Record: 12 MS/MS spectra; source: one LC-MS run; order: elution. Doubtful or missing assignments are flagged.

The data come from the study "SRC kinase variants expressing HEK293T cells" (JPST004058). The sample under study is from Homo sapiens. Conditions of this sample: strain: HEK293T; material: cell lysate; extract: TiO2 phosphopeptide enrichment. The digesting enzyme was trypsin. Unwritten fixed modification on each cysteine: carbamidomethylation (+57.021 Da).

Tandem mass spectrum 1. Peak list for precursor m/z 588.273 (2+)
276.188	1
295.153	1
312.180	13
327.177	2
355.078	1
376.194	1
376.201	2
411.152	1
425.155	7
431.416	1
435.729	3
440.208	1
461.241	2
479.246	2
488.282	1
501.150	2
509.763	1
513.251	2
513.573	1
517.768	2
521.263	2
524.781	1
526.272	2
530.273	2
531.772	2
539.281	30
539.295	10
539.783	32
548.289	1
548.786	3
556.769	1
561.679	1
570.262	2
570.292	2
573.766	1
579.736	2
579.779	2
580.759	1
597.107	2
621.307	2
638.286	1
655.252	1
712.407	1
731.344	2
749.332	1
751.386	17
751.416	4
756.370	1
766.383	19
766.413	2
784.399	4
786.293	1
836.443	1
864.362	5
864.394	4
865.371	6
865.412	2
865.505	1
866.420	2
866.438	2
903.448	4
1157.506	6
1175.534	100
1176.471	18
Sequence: SRT[+79.9663]PVQDHR
Reliability: moderate
Close rivals: S[+79.9663]RTPVQDHR (very weak)
Species: Homo sapiens
Labelled peaks for the first candidate:
312.180: y2
751.386: y6
376.194: y6^2+
425.155: b3
749.332: b6
864.362: b7
295.153: y2-17
327.177: b3-98
766.383: b7-98
903.448: b8-98
539.281: prec-98^2+
1175.534: prec
539.783: prec-98^2+ isotope

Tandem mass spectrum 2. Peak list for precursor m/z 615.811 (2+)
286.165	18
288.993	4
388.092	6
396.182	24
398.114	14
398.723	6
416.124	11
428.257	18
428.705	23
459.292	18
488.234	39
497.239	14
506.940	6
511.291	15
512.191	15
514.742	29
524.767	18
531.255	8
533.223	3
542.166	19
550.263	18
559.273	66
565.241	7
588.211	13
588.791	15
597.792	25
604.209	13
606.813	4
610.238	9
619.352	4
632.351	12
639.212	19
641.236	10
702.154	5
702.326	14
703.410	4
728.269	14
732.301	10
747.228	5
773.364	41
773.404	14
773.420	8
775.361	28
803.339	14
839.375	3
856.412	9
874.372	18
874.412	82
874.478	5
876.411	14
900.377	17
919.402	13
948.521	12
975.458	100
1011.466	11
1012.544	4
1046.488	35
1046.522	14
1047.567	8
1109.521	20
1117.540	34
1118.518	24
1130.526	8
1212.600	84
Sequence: IAATTAY[+79.9663]SKPK
Reliability: very strong
Elemental formula: C52H88N13O19P; Species: Homo sapiens; Order taken from the database: S8-K11
Labelled peaks:
459.292: y4
702.326: y5
773.364: y6
874.412: y7
975.458: y8
488.234: y8^2+
1046.488: y9
1117.540: y10
559.273: y10^2+
856.412: y7-18
428.705: y7-18^2+
514.742: y9-18^2+
550.263: y10-18^2+
511.291: b6-18
606.813: prec-18^2+
398.114: int(TAY[+79.9663]-18)
416.124: int(TAY[+79.9663])

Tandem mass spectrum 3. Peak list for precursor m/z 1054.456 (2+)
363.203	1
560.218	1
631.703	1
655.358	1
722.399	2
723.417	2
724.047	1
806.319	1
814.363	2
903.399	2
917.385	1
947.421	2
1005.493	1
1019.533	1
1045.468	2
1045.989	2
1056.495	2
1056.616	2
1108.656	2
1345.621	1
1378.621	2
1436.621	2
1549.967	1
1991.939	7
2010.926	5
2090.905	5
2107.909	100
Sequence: AGSSPCLGSSSAASS[+79.9663]PPPPASR
Reliability: very weak
Close rivals: AGSSPCLGSSSAASSPPPPAS[+79.9663]R (very weak); AGSSPCLGSSSAAS[+79.9663]SPPPPASR (very weak)
Labelled peaks for the first candidate:
1378.621: y14
903.399: y18^2+
560.218: b6
1019.533: y11-98
1045.468: prec-18^2+
2107.909: prec

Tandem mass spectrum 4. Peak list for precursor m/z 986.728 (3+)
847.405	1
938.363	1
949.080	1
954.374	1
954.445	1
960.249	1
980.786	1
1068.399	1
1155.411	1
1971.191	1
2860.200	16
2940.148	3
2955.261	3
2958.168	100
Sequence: no reliable match

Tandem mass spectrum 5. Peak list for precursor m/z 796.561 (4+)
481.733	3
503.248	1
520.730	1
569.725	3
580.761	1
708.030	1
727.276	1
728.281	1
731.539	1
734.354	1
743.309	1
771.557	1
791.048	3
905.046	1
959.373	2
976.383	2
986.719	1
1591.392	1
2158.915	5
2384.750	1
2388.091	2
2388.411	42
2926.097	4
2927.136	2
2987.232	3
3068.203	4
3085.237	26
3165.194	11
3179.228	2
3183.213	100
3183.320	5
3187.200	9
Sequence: WAHDKFS[+79.9663]GEEGEIEDDES[+79.9663]GTENREEK
Reliability: weak
Labelled peaks:
481.733: y8^2+
2926.097: y24
569.725: b9^2+
727.276: b12^2+
580.761: y10-98^2+
520.730: b9-98^2+
3183.213: prec

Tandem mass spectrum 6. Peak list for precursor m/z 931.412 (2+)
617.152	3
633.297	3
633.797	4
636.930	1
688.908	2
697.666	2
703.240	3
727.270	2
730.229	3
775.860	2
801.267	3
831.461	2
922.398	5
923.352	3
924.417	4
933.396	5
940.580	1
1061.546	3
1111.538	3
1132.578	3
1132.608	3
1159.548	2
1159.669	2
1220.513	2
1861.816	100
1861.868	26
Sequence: EY[+79.9663]DELAETQGKLEEK
Reliability: strong
Elemental formula: C76H121N18O34P; Species: Homo sapiens; Order taken from the database: E1-E4, E7-T8, Q9-K15
Labelled peaks:
831.461: y7
1061.546: y9
1132.578: y10
617.152: b4
730.229: b5
801.267: b6
922.398: prec-18^2+
1861.816: prec

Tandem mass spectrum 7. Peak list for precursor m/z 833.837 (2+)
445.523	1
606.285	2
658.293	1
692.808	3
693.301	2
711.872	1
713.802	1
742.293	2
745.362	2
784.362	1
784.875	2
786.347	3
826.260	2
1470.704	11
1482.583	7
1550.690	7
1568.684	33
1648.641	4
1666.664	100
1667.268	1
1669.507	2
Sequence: SPS[+79.9663]RSS[+79.9663]WLSTEGGR
Reliability: very weak
Close rivals: SPS[+79.9663]RS[+79.9663]SWLSTEGGR (very weak); S[+79.9663]PSRSS[+79.9663]WLSTEGGR (very weak); S[+79.9663]PSRS[+79.9663]SWLSTEGGR (very weak)
Labelled peaks for the first candidate:
606.285: y6
658.293: y11^2+
1482.583: y12
692.808: y12-98^2+
1666.664: prec

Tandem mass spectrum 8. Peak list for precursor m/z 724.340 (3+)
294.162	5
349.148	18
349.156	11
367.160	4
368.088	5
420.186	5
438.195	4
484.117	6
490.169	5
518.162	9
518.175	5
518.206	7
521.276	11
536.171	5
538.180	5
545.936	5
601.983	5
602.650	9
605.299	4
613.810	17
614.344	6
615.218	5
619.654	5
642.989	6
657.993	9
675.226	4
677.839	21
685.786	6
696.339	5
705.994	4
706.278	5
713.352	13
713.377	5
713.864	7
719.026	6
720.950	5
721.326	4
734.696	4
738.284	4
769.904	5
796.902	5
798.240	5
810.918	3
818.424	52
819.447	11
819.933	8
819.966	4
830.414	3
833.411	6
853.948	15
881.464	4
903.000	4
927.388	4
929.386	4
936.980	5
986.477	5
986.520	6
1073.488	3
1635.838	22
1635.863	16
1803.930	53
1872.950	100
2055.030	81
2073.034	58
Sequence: EAS[+79.9663]PAPLAQGEPGREDLPTR
Reliability: strong
Elemental formula: C88H144N27O35P; Species: Homo sapiens; Order taken from the database: E1-S3, G10-R14, E15-R20
Labelled peaks:
613.810: y11^2+
677.839: y12^2+
713.352: y13^2+
769.904: y14^2+
1635.838: y15
818.424: y15^2+
853.948: y16^2+
1803.930: y17
601.983: y17^3+
368.088: b3
536.171: b5
721.326: b14^2+
605.299: y11-17^2+
1872.950: y18-98
936.980: y18-98^2+
367.160: b4-98
438.195: b5-98
518.162: b5-18
615.218: b6-18
927.388: b9-18

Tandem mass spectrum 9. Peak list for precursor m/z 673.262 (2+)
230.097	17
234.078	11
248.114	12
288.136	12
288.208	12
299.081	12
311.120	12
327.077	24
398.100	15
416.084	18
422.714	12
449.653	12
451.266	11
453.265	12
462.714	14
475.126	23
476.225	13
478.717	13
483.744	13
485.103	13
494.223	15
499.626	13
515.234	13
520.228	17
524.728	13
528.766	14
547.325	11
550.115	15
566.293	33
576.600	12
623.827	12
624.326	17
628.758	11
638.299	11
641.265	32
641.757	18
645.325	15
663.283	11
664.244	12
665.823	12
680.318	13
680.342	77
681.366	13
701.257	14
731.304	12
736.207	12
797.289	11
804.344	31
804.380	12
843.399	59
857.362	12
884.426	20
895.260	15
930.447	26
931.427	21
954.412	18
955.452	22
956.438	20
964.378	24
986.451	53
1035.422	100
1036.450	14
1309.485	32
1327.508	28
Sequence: YM[+15.9949]ACCLLY[+79.9663]R
Reliability: strong
Elemental formula: C54H85N14O18PS3; Order taken from the database: Y1-M2, C5-R9
Labelled peaks:
804.344: y5
964.378: y6
1035.422: y7
797.289: b6-18
641.265: prec-64^2+
664.244: prec-18^2+

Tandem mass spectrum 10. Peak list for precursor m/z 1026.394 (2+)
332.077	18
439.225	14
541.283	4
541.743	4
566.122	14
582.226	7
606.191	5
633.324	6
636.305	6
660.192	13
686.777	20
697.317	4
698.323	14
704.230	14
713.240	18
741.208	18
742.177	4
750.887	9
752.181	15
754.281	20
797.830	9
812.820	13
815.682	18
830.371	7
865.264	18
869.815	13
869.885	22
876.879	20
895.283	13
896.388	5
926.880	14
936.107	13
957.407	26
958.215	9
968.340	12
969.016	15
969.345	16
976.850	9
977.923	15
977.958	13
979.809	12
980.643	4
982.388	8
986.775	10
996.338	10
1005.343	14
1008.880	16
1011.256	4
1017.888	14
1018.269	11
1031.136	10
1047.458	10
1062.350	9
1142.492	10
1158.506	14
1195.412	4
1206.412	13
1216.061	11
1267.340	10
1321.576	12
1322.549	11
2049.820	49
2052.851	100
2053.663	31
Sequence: VMEYEY[+79.9663]EAEMEETYR
Reliability: moderate
Close rivals: VMEY[+79.9663]EYEAEMEETYR (very weak)
Species: Homo sapiens
Labelled peaks for the first candidate:
439.225: y3
697.317: y5
957.407: y7
976.850: y14^2+
895.283: b6
968.340: y14-17^2+
1206.412: b9-18
1017.888: prec-17^2+

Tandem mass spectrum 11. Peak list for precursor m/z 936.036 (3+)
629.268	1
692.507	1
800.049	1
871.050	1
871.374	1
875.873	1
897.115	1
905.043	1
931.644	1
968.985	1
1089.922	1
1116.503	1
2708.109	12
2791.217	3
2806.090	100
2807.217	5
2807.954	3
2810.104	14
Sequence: GRAEGEWEDQEALDY[+79.9663]FSDKES[+79.9663]GK
Reliability: very weak
Close rivals: GRAEGEWEDQEALDY[+79.9663]FS[+79.9663]DKESGK (very weak); GRAEGEWEDQEALDYFS[+79.9663]DKES[+79.9663]GK (very weak)
Labelled peaks for the first candidate:
1089.922: b18^2+
2806.090: prec

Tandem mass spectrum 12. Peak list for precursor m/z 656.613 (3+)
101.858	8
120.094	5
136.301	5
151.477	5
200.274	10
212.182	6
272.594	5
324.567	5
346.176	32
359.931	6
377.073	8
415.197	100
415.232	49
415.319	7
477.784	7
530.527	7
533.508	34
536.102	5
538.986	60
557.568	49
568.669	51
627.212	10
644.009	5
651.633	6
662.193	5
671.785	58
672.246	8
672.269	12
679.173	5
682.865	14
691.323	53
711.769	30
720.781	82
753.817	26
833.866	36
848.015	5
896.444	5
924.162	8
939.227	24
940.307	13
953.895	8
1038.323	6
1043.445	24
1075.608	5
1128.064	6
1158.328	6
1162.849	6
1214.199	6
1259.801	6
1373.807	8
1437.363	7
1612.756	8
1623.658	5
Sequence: DWILPSDY[+79.9663]DHAEAEAR
Reliability: moderate
Close rivals: DWILPS[+79.9663]DYDHAEAEAR (very weak)
Species: Homo sapiens
Labelled peaks for the first candidate:
672.246: y11^2+
720.781: y12^2+
833.866: y14^2+
415.197: b3
711.769: y12-18^2+